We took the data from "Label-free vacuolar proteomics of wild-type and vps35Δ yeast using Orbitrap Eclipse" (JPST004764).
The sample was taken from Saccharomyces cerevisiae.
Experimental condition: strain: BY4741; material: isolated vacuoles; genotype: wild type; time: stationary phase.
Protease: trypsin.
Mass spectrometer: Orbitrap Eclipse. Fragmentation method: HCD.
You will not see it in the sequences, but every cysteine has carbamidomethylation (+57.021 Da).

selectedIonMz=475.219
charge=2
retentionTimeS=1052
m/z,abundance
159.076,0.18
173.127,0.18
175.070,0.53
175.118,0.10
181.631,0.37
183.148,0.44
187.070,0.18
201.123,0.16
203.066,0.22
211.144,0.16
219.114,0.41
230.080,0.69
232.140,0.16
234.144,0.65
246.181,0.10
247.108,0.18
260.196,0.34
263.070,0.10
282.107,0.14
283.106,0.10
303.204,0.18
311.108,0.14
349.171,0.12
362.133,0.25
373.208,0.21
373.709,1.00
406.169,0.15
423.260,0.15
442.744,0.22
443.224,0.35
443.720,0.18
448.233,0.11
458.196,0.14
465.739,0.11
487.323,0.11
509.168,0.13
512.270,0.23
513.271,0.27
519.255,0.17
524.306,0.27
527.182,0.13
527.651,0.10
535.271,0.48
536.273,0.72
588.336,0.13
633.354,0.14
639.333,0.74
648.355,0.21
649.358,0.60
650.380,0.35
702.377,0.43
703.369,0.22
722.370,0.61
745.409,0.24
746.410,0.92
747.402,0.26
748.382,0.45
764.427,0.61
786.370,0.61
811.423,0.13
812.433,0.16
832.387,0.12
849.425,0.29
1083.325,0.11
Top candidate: YM[+15.9949]DTYLK
Match confidence: high, 85%
Alternatives: none of these (very low, 15%)
Calculated monoisotopic mass: 948.4263 Da | Matched intensity: 21% | Cleavages seen: 5 of 6 | From protein: Acetyl-coenzyme A synthetase 2 (ACS2, P52910) | Position in protein: 500-506 | Protein's organism: Saccharomyces cerevisiae
Interpreted peaks: 260.196 (y2), 423.260 (y3), 524.306 (y4), 639.333 (y5), 786.370 (y6), 311.108 (b2), 527.182 (b4), 722.370 (y6-CH4SO), 247.108 (b2-CH4SO), 362.133 (b3-CH4SO), 509.168 (b4-H2O), 283.106 (a2), 443.224 (parent-CH4SO++)